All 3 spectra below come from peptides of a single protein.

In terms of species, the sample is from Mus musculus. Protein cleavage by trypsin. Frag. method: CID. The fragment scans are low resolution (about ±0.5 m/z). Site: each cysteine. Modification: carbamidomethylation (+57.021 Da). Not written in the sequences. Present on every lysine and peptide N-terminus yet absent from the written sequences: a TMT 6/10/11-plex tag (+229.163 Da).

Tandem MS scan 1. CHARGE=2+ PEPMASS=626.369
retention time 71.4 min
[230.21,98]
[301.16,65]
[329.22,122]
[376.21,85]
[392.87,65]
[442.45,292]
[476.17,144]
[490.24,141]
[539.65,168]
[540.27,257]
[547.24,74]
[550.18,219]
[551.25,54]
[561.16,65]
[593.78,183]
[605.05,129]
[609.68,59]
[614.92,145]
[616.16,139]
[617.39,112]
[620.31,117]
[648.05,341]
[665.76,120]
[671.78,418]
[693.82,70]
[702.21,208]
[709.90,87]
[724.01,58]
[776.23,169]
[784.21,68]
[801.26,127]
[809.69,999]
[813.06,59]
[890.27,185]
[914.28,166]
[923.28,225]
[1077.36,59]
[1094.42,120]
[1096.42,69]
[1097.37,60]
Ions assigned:
y7 923.28
y4 550.18
b4 702.21
y6 776.23
b6 914.28
b2 476.17
b5 801.26
b1 329.22
a1 301.16
b7 1077.36
y4+i 551.25
Proposed sequence: VFPEVLYR
Reliability: 99%
Runners-up: none close

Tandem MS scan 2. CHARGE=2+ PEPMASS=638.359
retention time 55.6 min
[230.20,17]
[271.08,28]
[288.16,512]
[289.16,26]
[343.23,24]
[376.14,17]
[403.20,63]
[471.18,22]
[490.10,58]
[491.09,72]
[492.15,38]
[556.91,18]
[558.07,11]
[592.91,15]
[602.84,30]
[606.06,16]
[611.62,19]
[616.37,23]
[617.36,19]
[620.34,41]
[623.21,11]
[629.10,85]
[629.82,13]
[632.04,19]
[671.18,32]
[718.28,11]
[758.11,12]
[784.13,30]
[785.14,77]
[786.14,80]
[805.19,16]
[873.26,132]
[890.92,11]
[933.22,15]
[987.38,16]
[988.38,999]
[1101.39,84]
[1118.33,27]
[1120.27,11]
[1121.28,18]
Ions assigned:
b7 988.38
y2 288.16
b6 873.26
prec-18^2 629.10
b8 1101.39
y3 403.20
b4 671.18
y2-17 271.08
b1 343.23
b2 471.18
Proposed sequence: LQSLSDDLR
Reliability: 99%
Runners-up: none close

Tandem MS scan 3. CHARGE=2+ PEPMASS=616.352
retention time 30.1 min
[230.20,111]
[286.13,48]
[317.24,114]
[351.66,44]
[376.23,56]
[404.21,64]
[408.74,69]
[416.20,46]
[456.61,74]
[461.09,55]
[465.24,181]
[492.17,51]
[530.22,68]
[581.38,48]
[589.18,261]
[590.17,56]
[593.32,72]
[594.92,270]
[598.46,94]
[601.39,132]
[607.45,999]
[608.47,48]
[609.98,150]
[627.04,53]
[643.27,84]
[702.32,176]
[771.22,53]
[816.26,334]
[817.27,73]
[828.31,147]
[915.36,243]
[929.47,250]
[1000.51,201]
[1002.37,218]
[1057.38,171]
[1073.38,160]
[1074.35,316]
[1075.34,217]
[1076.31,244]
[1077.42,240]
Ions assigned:
prec-18^2 607.45
b6 816.26
b4 589.18
b7 929.47
y9 915.36
b8 1000.51
b5 702.32
b9 1057.38
y8 828.31
b1 317.24
y6 643.27
b6+i 817.27
y5 530.22
b2 404.21
a2 376.23
b4+i 590.17
b3 461.09
y7 771.22
y3-17 286.13
y4 416.20
Proposed sequence: SSGQLNLAGR
Reliability: 99%
Runners-up: none close

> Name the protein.
Leucine-rich repeat-containing protein 40 (Lrrc40, Q9CRC8).

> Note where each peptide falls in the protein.
SSGQLNLAGR (37-46), LQSLSDDLR (94-102), VFPEVLYR (509-516).

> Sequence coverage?
Sequence coverage: 27/602 residues, 4%.